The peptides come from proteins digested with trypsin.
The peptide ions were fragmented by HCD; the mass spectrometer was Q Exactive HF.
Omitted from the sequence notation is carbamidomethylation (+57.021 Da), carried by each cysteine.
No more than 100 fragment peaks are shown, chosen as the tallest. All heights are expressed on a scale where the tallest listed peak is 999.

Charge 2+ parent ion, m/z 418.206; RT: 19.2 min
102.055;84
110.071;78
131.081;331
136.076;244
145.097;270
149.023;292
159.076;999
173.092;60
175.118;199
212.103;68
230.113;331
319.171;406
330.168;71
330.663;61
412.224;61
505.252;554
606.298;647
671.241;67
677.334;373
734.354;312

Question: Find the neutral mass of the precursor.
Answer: With 1.00728 as the proton mass, (m/z − 1.00728) × 2 = 834.397 Da.

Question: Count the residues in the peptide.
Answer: The peptide is 8 residues long.

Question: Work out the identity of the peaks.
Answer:
| m/z | ion |
|---|---|
| 131.08 | a2 |
| 145.10 | int AT-28 |
| 159.08 | b2 |
| 173.09 | int AT |
| 175.12 | y1 |
| 212.10 | b3-18 |
| 230.11 | b3 |
| 319.17 | y3 |
| 330.17 | y6-18^2 |
| 505.25 | y4 |
| 606.30 | y5 |
| 677.33 | y6 |
| 734.35 | y7 |

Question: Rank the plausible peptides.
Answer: TGATWSGR
Match probability: 0.99

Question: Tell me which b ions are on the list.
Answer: b2 and b3.

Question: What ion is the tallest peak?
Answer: Peak at m/z 159.076, assigned b2: the first 2 residues (TG), charge 1+.

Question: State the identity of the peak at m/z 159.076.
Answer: The identity of the m/z 159.076 peak is b2: the first 2 residues (TG), charge 1+.

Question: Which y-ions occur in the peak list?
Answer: y1, y3, y4, y5, y6 and y7.